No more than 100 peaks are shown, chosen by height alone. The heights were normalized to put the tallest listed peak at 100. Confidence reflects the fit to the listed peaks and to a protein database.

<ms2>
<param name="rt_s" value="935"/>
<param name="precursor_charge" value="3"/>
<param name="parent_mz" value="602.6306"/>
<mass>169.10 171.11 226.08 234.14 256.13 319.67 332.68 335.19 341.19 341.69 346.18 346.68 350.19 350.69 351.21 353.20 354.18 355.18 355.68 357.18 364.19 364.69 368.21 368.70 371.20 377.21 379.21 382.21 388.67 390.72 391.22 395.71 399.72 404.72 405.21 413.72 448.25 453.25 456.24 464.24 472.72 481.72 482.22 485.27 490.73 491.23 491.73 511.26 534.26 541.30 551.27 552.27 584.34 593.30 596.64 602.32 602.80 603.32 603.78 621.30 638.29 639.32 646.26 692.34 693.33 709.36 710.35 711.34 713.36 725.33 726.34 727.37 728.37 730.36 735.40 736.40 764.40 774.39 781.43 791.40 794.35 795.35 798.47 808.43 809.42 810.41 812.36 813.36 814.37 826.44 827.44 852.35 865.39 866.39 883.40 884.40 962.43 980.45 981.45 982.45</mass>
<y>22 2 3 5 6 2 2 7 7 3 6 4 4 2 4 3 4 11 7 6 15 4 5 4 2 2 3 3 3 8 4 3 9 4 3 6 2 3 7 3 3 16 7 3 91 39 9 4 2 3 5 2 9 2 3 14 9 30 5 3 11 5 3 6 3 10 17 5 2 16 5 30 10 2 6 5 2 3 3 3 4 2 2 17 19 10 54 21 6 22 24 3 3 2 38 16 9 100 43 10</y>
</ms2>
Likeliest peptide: QNKPTSAVPASSSSETSK
Confidence: confident
Close rivals: -
Modifications: none
Formula: C73H124N22O31
Theoretical neutral mass: 1804.8803 Da
Mass error: -5.7 ppm
Intensity explained: 77%
Order not shown by the fragments: Q1-K3, P4-A7, S17-K18
What each peak is: 980.45 = y_10, 490.73 = y_10 2+, 812.36 = y_8, 981.45 = y_10 13C, 491.23 = y_10 2+ 13C, 883.40 = y_9, 727.37 = b_7, 827.44 = b_8 13C, 169.10 = int PA, 826.44 = b_8, 813.36 = y_8 13C, 809.42 = b_8-NH3, 808.43 = b_8-H2O, 710.35 = b_7-NH3, 725.33 = y_7, 481.72 = y_10-H2O 2+, 884.40 = y_9 13C, 364.19 = b_7 2+, 638.29 = y_6, 355.18 = b_7-H2O 2+, 728.37 = b_7 13C, 982.45 = y_10 13C2, 709.36 = b_7-H2O, 962.43 = y_10-H2O, 491.73 = y_10 2+ 13C2, 335.19 = y_3, 456.24 = int PTSAV, 355.68 = b_7-H2O 2+ 13C, 482.22 = y_10-H2O 2+ 13C, 413.72 = b_8 2+, 256.13 = int PAS, 814.37 = y_8 13C2, 357.18 = int PTSA, 551.27 = y_5, 639.32 = b_6-NH3, 234.14 = y_2, 404.72 = b_8-H2O 2+, 364.69 = b_7 2+ 13C, 354.18 = b_3-NH3, 794.35 = y_8-H2O, 453.25 = b_9-H2O 2+, 464.24 = y_4, 865.39 = y_9-H2O, 226.08 = b_2-NH3, 405.21 = b_8-NH3 2+, 353.20 = b_3-H2O, 552.27 = b_5-NH3, 371.20 = b_3, 171.11 = int AV, 795.35 = y_8-H2O 13C

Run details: The sample was obtained from Cricetulus griseus. Sample conditions: strain: CHO-K1 (monoclonal antibody producing); material: cells; medium: SFM-II; treatment: temperature shift to 31 °C. Cleavage enzyme: trypsin. Measured on Orbitrap Eclipse (HCD).